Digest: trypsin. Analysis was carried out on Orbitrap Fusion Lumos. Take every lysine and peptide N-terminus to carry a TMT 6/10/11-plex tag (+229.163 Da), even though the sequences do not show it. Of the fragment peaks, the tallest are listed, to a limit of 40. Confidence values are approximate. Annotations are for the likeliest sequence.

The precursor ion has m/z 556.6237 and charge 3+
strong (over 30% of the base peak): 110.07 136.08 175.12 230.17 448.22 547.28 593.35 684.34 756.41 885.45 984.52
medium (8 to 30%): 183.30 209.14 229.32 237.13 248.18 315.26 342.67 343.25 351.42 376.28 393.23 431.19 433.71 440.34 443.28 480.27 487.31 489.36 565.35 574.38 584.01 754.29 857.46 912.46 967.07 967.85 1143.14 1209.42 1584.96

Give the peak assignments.
175.12: y1 +R, 448.22: y4 +SGE, 547.28: y5 +V, 684.34: y6 +H, 342.67: y6(2+), 912.46: y8 +EV, 393.23: b1 +Y, 480.27: b2 +S, 593.35: b3 +L, 756.41: b4 +Y, 885.45: b5 +E, 984.52: b6 +V, 431.19: y4-17, 565.35: a3, 857.46: a5, 209.14: int VH-28, 237.13: int VH, 110.07: imm. H, 136.08: imm. Y, 230.17: intact tag

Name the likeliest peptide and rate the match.
#1 YSLYEVHVSGER, very strong

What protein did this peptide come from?
Afadin (AFDN, A0A8I3RTY3), residues 91 to 102.